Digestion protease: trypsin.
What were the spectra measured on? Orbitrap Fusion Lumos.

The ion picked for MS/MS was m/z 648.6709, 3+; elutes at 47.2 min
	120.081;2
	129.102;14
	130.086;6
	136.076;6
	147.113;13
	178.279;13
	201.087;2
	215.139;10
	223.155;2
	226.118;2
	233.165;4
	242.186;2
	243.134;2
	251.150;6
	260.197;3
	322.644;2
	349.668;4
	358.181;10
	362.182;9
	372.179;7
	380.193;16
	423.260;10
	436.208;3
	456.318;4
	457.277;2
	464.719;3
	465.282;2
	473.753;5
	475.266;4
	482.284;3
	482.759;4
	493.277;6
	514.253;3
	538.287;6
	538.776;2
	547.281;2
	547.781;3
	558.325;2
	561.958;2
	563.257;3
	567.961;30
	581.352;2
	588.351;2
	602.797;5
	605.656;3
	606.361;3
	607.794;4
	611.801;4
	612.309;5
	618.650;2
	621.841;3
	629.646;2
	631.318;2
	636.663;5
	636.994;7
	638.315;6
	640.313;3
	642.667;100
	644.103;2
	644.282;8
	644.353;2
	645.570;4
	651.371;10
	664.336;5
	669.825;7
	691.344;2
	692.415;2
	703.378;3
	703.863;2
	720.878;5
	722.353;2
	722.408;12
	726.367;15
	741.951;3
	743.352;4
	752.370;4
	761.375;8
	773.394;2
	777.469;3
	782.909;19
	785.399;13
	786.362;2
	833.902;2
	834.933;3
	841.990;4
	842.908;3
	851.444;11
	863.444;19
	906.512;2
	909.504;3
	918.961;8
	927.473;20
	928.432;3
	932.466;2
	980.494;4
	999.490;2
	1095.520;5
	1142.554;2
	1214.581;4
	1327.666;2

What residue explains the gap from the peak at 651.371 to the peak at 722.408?
The gap comes to 71.037. The residue that fits is alanine (A), residue mass 71.037.

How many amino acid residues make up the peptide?
16 residues.

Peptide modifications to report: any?
None to report.

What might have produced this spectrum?
- ELHLLDKDEEAIDYLK, 99%

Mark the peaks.
642.67	precursor-H2O+++
567.96	y14+++
782.91	y13++
380.19	b3
726.37	y12++
129.10	y1-H2O
147.11	y1
722.41	y6
851.44	y7
423.26	y3
215.14	a2
651.37	y5
362.18	b3-H2O
761.38	b13++
669.83	y11++
136.08	imm. Y
130.09	y1-NH3
538.29	y4
493.28	b4
638.32	b11-H2O++
251.15	int LH
1095.52	y9
612.31	y10++
602.80	b10-H2O++
473.75	b8-H2O++
752.37	b13-H2O++
611.80	b10++
475.27	b4-H2O
980.49	y8
482.76	b8++
703.38	b6-H2O
260.20	y2
606.36	b5
842.91	b14++
605.66	y15+++
547.78	b9++ iso1
243.13	b2
547.28	b9++
833.90	b14-H2O++
223.16	int LH-CO
201.09	int EA
242.19	y2-H2O
465.28	a4
588.35	b5-H2O
703.86	b12++